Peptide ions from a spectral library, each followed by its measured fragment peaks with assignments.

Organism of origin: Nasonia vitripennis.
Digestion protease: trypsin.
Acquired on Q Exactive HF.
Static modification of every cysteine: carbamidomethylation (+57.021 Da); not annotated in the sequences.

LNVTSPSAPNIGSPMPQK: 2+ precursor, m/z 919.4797
129.10 [27] "y(1)-H2O"
136.08 [9]
175.12 [16]
214.12 [12] "int NV"
226.12 [16] "int PQ"
228.13 [81] "b(2)"
297.16 [13]
327.20 [22] "b(3)"
372.22 [30] "y(3)"
486.18 [8]
497.27 [12] "b(5)-H2O"
585.25 [10]
600.32 [23] "y(5)"
608.38 [11]
662.34 [18] "y(13)²⁺"
718.85 [21]
744.37 [22] "y(7)"
837.89 [8]
910.42 [8]
910.96 [9] "parent-NH3²⁺"
988.49 [19]
1004.95 [14]
1006.48 [10]
1030.53 [11]
1031.55 [10]
1056.02 [11]
1068.55 [68] "y(10)"
1086.48 [21]
1112.56 [11]
1113.05 [9]
1139.59 [13] "y(11)"
1140.57 [8]
1148.52 [14]
1149.52 [19]
1150.51 [8]
1226.62 [11] "y(12)"
1257.58 [9]
1323.67 [100] "y(13)"
1410.70 [31] "y(14)"
1511.76 [22] "y(15)"
Confidence: near certain, 99%

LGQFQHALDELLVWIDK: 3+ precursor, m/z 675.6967
147.11 [22] "y(1)"
159.09 [33] "Imm-W"
169.13 [34]
173.13 [37]
175.12 [24]
185.16 [20]
187.11 [28]
199.18 [30] "int LL-CO"
201.12 [33]
217.14 [43]
227.18 [33] "int LL"
235.11 [22]
243.13 [28] "int EL"
245.13 [58]
262.14 [55] "y(2)"
299.17 [20] "b(3)"
342.20 [20]
358.21 [35]
375.22 [45] "y(3)"
561.30 [100] "y(4)"
570.28 [34] "b(10)²⁺"
594.28 [32]
606.83 [19]
612.35 [43]
613.34 [21] "y(10)-H2O²⁺"
660.37 [85] "y(5)"
726.40 [19] "y(12)²⁺"
773.45 [74] "y(6)"
777.43 [24]
782.39 [26] "b(7)"
886.54 [20] "y(7)"
956.50 [36] "y(16)²⁺"
1010.51 [20] "b(9)"
1012.54 [22]
1099.57 [53]
1130.61 [27] "y(9)"
1139.55 [59] "b(10)"
1212.66 [28]
1252.62 [30] "b(11)"
1253.64 [22]
Confidence: near certain, 99%